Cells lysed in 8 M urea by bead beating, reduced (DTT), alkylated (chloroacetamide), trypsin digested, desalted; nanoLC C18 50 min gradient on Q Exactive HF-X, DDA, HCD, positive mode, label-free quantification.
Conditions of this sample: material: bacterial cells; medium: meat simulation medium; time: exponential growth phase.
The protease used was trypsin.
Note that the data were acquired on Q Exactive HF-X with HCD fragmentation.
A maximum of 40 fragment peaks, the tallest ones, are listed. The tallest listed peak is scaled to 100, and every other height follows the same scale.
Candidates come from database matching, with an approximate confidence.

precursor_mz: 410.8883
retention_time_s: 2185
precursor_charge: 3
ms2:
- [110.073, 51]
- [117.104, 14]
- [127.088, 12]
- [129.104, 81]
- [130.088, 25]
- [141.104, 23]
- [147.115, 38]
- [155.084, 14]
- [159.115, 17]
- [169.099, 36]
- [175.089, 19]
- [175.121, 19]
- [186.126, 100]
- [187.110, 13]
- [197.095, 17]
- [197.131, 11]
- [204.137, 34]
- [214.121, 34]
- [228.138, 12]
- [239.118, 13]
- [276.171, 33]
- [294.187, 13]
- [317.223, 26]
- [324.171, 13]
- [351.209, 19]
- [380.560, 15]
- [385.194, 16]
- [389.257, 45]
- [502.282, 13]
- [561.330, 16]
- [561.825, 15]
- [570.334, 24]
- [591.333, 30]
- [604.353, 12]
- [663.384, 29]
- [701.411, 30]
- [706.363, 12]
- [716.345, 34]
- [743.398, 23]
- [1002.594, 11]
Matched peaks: 147.115 [y1+ +K]; 743.398 [y7+]; 228.138 [b2+ +VQ]; 130.088 [y1-NH3+]; 110.073 [immonium H]
Assignment: VQLM[Oxidation]GGMTLHK
ID confidence: high, 85%
Lower-ranked matches: nothing close
PTMs: oxidation on M4; Chemical formula: C52H91N15O15S2; Calculated mass: 1229.6260 Da; Bonds covered: 3 of 10; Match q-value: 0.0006; Observed mass: 1229.643 Da